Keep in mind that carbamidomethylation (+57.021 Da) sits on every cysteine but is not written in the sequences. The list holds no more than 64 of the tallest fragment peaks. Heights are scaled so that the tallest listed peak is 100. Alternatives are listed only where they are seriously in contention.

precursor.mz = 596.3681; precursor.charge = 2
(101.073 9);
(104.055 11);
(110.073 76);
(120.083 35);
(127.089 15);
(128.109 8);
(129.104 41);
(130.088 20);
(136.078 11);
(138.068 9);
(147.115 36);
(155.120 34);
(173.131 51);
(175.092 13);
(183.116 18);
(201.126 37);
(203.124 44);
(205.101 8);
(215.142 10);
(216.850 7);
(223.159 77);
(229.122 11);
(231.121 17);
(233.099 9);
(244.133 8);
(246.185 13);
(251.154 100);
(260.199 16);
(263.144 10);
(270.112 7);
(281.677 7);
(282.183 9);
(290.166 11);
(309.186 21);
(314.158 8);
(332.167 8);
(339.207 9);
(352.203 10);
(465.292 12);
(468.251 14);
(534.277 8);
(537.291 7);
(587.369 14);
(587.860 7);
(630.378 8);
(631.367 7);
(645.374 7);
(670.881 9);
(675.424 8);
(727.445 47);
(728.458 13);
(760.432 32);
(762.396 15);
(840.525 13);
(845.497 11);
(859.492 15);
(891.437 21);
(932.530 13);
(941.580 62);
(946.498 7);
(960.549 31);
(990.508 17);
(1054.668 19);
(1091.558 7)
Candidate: HLTLPLQEIK
How sure: 0.99
Close rivals: -
Formula: C55H94N14O15 | Monoisotopic mass: 1190.7023 Da | Precursor mass error: +16.2 ppm | Bonds covered: 8 of 9 | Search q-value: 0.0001 | Observed mass: 1190.722 Da | Order not fixed by the main ion series: Q7-E8
Identified fragments:
- 251.15: b2
- 223.16: a2
- 110.07: immonium H
- 941.58: y8
- 727.45: y6
- 129.10: y1-H2O
- 147.12: y1
- 130.09: y1-NH3
- 1054.67: y9
- 260.20: y2
- 587.37: precursor-H2O²⁺
- 468.25: int(PLQE)
- 932.53: b8
- 840.53: y7
- 465.29: b4
- 352.20: b3
- 101.07: immonium Q
- 339.21: int(PLQ)
- 675.42: b6
- 587.86: precursor-NH3²⁺
- 281.68: b5²⁺

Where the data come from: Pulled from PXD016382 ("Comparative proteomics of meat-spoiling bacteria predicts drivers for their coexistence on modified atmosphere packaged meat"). The proteins had been digested by trypsin. Spectra were acquired by HCD fragmentation; the instrument was Q Exactive HF-X.